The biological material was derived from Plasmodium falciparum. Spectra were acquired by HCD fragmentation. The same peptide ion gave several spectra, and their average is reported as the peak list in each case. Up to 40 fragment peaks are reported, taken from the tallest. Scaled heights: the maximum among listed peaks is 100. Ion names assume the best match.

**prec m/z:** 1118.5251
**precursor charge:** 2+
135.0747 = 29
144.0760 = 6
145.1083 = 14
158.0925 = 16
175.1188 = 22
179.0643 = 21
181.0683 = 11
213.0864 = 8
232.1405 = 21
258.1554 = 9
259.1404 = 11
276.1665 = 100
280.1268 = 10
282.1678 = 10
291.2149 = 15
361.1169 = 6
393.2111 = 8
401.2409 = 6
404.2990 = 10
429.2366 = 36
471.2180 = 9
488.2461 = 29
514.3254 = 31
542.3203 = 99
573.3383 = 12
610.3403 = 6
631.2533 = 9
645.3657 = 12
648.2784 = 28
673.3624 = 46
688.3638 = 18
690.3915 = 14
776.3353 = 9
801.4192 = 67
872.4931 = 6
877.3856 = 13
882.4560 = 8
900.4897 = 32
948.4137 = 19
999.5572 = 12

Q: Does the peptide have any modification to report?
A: Yes; an iTRAQ 4-plex tag on the N-terminus, carbamidomethylation on C8 and carbamidomethylation on C13.

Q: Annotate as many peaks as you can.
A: y1 +R = 175.1188, y2 +T = 276.1665, y4 +PD = 488.2461, y5 +C(cam) = 648.2784, y6 +Q = 776.3353, y7 +T = 877.3856, y8 +A = 948.4137, b1 +(itraq4)-H = 282.1678, b2 +F = 429.2366, b3 +I = 542.3203, b4 +M = 673.3624, b5 +Q = 801.4192, b6 +V = 900.4897, b7 +V = 999.5572, y1-NH3 = 158.0925, y2-H2O = 258.1554, y2-NH3 = 259.1404, y4-NH3 = 471.2180, y5-NH3 = 631.2533, a2 = 401.2409, a3 = 514.3254, a4 = 645.3657, a6 = 872.4931, int(PD) = 213.0864, int(C(cam)EA) = 361.1169, cleaved tag = 145.1083

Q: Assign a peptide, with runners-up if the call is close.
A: (itraq4)-HFIMQVVC(cam)EATQC(cam)PDTR - 99%

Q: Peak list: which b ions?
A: b1, b2, b3, b4, b5, b6 and b7.

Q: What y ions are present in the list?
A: y1, y2, y4, y5, y6, y7 and y8.

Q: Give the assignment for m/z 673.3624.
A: The peak at m/z 673.3624 comes from b4, that is, the first 4 residues (HFIM), charge 1+.